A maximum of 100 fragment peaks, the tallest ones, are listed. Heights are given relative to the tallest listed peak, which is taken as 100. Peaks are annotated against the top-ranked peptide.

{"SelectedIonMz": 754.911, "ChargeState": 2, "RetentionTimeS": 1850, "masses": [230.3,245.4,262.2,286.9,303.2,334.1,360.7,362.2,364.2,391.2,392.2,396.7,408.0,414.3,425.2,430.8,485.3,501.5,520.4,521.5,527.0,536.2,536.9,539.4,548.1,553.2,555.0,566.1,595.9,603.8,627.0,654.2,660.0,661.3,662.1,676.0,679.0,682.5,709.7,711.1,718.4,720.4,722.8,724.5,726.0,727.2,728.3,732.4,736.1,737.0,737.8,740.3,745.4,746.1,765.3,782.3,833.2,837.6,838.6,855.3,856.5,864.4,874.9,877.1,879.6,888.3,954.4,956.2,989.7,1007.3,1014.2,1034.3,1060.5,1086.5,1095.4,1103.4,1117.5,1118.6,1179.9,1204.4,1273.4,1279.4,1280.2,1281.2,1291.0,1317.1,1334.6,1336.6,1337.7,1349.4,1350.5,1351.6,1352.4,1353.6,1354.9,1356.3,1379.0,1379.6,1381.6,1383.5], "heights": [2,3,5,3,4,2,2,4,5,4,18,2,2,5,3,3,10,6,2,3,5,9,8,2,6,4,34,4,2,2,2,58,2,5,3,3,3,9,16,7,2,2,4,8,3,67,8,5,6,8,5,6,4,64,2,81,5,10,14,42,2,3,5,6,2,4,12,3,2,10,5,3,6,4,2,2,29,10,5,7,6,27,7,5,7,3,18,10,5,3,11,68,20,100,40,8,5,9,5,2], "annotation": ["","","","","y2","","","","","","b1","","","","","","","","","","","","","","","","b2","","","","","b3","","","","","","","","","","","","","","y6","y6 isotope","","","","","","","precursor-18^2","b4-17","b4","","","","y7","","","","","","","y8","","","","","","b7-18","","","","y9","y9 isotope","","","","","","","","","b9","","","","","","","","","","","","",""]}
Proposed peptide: (tmtpro)-SYVQPQAQQR
Estimated probability: 0.99
Also possible: none
Modifications: a TMTpro tag on the N-terminus | Molecular formula: C59[13C]7H106N18[15N]2O20 | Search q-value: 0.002 | Residues whose order the peaks leave open: P5-Q8

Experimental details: The sample comes from Homo sapiens. The study asks how extracellular matrix remodelling in heart failure changes the RNA-binding protein hnRNPC, its localisation to the sarcomeric Z-disk, and alternative splicing. The proteomics part uses hnRNPC immunoprecipitation and TMT-labelled quantitative proteomics. Peptides were generated by digestion with trypsin. MS/MS on Orbitrap Fusion Lumos, fragmentation by CID. Fragment tolerance: 0.5 m/z.